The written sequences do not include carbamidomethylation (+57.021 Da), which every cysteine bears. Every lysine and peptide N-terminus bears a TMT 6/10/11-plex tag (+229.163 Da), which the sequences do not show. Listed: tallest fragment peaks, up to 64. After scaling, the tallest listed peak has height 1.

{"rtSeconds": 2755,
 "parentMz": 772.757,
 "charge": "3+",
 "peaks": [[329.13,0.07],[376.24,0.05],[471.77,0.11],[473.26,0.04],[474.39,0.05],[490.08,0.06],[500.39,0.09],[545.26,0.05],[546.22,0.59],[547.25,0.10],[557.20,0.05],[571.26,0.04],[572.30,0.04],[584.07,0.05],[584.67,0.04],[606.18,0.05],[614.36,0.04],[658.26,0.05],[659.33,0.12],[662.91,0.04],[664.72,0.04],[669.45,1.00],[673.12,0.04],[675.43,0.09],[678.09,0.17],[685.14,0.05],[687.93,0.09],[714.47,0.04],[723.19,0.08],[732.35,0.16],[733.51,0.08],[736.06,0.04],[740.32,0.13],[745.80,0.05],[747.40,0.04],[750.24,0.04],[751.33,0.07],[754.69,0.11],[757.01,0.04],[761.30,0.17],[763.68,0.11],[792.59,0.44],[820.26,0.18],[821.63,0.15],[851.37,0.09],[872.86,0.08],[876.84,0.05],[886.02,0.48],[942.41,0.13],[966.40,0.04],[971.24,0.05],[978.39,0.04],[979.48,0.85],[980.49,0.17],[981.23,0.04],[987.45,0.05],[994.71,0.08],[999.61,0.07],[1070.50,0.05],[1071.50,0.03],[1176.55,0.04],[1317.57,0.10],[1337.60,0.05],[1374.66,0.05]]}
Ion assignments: 376.24 -> y1; 546.22 -> y3; 675.43 -> y4; 732.35 -> y5; 942.41 -> y7; 471.77 -> y7^2; 999.61 -> y8; 500.39 -> y8^2; 1070.50 -> y9; 1337.60 -> y12; 669.45 -> y12^2; 994.71 -> y20^2; 329.13 -> b1; 750.24 -> b6; 851.37 -> b7; 979.48 -> b9; 1317.57 -> b13; 659.33 -> b13^2; 1374.66 -> b14; 687.93 -> b14^2; 792.59 -> b16^2; 821.63 -> b17^2; 886.02 -> b18^2; 658.26 -> y4-NH3; 876.84 -> b18-H2O^2; 547.25 -> y3 M+1; 980.49 -> b9 M+1; 1071.50 -> y9 M+1
Sequence: VGPP(+15.99)GPTGAP(+15.99)GPAGPLGEP(+15.99)GK
Est. probability: 60%
Neutral mass: 2315.249 Da

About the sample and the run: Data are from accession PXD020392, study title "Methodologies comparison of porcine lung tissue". Origin (species): Sus scrofa domesticus. Lung proteins extracted by boiling in SDS/NP-40 lysis buffer, BCA and in-gel quantitation, TMT 11-plex labelling, peptide fractionation, Orbitrap LC-MS with MS2, SPS-MS3 or RTS-MS3 acquisition. Digested with trypsin. Which instrument and fragmentation? Orbitrap Fusion Lumos and CID. Fragment masses are of low resolution, good to about 0.5 m/z.